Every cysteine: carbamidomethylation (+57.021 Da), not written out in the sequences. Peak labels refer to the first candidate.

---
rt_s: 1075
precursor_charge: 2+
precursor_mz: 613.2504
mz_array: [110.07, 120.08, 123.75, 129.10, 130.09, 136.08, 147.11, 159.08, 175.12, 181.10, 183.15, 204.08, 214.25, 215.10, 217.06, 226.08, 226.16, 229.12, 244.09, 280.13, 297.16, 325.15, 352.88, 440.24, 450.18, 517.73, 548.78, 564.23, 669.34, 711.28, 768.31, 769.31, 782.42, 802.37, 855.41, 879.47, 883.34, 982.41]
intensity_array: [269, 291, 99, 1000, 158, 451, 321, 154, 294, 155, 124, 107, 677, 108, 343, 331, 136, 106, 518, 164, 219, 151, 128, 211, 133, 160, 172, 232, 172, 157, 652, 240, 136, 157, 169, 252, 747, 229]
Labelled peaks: 120.08 is imm F | 175.12 is y1 | 226.08 is b2-18 | 244.09 is b2 | 325.15 is b3-18 | 450.18 is y3 | 564.23 is y4 | 711.28 is y5 | 768.31 is y6 | 883.34 is y7 | 982.41 is y8
Leading candidate: ENVDGFNCDR - secure
Modifications: only the fixed ones | Monoisotopic mass: 1224.4830 Da | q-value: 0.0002 | Precursor neutral mass: 1224.486 Da | Order not fixed by the main ion series: E1-N2, C8-D9

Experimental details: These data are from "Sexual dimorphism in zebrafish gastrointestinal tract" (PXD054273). Sample organism: Danio rerio. Conditions of this sample: material: gastrointestinal tract. Proteolysis was carried out with trypsin. Setup: Q Exactive HF, HCD.